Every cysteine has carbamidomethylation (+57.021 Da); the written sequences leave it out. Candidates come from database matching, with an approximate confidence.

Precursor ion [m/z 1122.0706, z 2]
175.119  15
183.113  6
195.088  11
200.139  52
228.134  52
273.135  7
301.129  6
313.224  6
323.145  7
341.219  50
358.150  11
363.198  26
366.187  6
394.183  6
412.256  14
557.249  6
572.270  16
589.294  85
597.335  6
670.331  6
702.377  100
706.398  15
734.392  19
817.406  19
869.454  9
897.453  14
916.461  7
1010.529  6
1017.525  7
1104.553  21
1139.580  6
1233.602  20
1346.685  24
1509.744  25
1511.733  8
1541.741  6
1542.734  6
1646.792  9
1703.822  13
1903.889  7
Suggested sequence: NLLAQGHYLESTVDIPESTR
Estimated confidence: firm, 99%
PTMs: none; Precursor error: +1.6 ppm; Intensity explained: 94%; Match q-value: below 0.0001; Protein match: Bifunctional aspartokinase/homoserine dehydrogenase (thrA, B1VJ39); Residues: 153-172; Neutral mass: 2242.127 Da; Stretches of unproven order: N1-L2, P16-E17, S18-T19
Fragment matches: 175.119 [y(1)] | 363.198 [y(3)] | 589.294 [y(5)] | 702.377 [y(6)] | 817.406 [y(7)] | 916.461 [y(8)] | 1017.525 [y(9)] | 1104.553 [y(10)] | 1233.602 [y(11)] | 1346.685 [y(12)] | 1509.744 [y(13)] | 1646.792 [y(14)] | 1703.822 [y(15)] | 228.134 [b(2)] | 341.219 [b(3)] | 412.256 [b(4)] | 597.335 [b(6)] | 734.392 [b(7)] | 897.453 [b(8)] | 1010.529 [b(9)] | 1139.580 [b(10)] | 1541.741 [b(14)] | 572.270 [y(5)-NH3] | 200.139 [a(2)] | 313.224 [a(3)] | 706.398 [a(7)] | 195.088 [GH internal] | 273.135 [HY-CO internal] | 301.129 [HY internal] | 323.145 [QGH internal] | 358.150 [GHY internal] | 394.183 [AQGH internal] | 1542.734 [b(14) isotope]

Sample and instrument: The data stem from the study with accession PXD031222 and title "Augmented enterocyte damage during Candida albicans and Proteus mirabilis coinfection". Species in the dataset: Candida albicans and Proteus mirabilis HI4320. Conditions of this sample: strain: HI4320; medium: KBM cell culture medium; treatment: none (unconditioned medium); time: 5 h. The sample was digested using trypsin. Which instrument? Q Exactive HF.